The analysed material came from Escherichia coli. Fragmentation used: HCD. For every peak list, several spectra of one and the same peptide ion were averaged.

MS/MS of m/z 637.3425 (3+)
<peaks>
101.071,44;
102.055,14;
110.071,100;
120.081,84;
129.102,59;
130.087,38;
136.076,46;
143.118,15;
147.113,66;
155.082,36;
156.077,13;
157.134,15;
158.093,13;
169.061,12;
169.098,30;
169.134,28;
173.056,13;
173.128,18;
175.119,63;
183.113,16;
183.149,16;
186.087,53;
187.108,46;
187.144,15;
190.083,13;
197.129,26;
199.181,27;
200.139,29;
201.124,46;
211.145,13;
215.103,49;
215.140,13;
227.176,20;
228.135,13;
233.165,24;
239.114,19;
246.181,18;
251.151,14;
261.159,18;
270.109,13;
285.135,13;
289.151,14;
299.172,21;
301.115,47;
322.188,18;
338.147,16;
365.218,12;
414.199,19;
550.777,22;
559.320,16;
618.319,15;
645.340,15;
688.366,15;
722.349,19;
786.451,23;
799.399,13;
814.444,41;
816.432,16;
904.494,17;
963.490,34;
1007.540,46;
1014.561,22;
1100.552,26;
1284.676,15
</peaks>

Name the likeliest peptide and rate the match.
1. VDGQLIALHFQEGQQVK, near certain, 99%

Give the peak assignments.
101.071 imm(Q) | 102.055 imm(E) | 110.071 imm(H) | 120.081 imm(F) | 129.102 y1-H2O | 130.087 y1-NH3 | 147.113 y1 | 187.108 a2 | 215.103 b2 | 246.181 y2 | 299.172 internal-GQL | 301.115 internal-DGQ | 322.188 internal-ALH | 414.199 internal-DGQL | 550.777 y9++ | 559.320 y5 | 688.366 y6 | 799.399 y7-NH3 | 816.432 y7 | 963.490 y8 | 1100.552 y9 | 1284.676 y11

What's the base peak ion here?
The ion observed at m/z 110.071 is imm(H). It represents the immonium ion of histidine.

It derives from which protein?
Multidrug resistance protein MdtA (mdtA, P76397), residues 94 to 110.

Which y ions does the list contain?
y1, y2, y5, y6, y7, y8, y9 and y11.